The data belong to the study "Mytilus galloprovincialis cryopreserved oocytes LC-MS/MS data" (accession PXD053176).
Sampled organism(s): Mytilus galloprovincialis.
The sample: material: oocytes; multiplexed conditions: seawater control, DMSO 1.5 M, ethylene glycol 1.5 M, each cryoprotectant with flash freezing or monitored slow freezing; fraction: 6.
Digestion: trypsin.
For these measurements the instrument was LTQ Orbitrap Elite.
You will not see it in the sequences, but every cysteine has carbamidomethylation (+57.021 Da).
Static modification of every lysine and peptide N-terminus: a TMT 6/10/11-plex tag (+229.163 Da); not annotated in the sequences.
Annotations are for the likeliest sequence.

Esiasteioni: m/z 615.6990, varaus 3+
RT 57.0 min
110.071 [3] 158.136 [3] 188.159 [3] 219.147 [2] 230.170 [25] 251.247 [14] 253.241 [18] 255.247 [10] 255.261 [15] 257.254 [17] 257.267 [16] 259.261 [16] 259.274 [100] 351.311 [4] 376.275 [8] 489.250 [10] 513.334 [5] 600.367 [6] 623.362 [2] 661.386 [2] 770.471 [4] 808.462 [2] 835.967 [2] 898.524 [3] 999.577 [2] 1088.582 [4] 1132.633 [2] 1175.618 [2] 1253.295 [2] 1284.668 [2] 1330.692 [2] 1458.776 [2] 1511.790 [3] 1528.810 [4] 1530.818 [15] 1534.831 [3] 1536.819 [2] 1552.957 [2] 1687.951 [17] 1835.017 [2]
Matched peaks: 110.071 -> imm H, 230.170 -> intact tag, 376.275 -> y1, 489.250 -> b3, 513.334 -> y2, 600.367 -> y3, 623.362 -> b8^2, 770.471 -> y5, 898.524 -> y6, 999.577 -> y7, 1132.633 -> b7
Likeliest peptide: GSN(+0.98)KTQGLSHK [strong]
Modifications: deamidation on N3 | Formula: C71[13C]12H140N19[15N]3O24 | Calculated mass: 1844.0724 Da | Mass error: +1.5 ppm | Explained intensity: 20% | Backbone bonds with an ion: 8 of 10 | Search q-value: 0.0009 | Protein: Peptidase M12A domain-containing protein (MGAL_10B069747, A0A8B6DRB2) | Organism: Mytilus galloprovincialis | Residues whose order the peaks leave open: G1-N3